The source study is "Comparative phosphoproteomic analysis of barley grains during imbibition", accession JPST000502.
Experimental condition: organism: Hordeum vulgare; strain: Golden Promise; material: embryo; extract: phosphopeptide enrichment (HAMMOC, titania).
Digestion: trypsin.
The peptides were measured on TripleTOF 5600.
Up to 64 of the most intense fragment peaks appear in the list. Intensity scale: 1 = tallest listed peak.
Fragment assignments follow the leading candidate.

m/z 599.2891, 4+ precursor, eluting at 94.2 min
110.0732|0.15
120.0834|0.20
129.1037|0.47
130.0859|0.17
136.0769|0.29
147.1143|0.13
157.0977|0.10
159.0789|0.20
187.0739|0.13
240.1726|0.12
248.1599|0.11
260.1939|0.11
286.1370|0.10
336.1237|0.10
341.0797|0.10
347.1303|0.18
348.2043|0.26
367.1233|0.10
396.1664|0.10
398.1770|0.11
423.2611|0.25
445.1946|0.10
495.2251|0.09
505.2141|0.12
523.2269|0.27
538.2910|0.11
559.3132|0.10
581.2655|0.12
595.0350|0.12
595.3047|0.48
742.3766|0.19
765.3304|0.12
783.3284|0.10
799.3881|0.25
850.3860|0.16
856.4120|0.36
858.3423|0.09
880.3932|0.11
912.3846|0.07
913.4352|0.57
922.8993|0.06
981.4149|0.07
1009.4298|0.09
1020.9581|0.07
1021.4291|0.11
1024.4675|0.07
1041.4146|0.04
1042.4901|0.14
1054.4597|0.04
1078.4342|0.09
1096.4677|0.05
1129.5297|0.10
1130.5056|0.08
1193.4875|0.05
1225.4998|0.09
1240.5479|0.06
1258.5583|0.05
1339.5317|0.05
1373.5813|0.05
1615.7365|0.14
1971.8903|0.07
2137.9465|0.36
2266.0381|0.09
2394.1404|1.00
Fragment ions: 2394.1404 is parent, 913.4352 is y(9), 595.3047 is y(5), 129.1037 is b(2)^2, 856.4120 is y(8), 2137.9465 is y(22), 136.0769 is imm Y, 523.2269 is PSGGSH internal, 423.2611 is y(3), 799.3881 is y(7), 120.0834 is imm F, 742.3766 is y(6), 130.0859 is y(1)-NH3, 110.0732 is imm H, 1615.7365 is y(16), 1042.4901 is y(10), 147.1143 is y(1), 240.1726 is b(2)-NH3, 595.0350 is parent-NH3^4, 260.1939 is y(2), 538.2910 is y(4), 1129.5297 is y(11), 2266.0381 is y(23), 1024.4675 is y(10)-H2O, 1971.8903 is b(21), 1020.9581 is y(21)^2, 1240.5479 is y(12)-H2O, 1373.5813 is y(13), 1258.5583 is y(12)
ID: KKPSGGSHGGKDESEGGGFGDYLK - very strong
Modifications: none
Elemental formula: C102H156N30O37
Mass error: +1.1 ppm
Intensity explained: 64%
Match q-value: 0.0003
Measured neutral mass: 2393.127 Da
Residues whose order the peaks leave open: S4-H8, G9-K11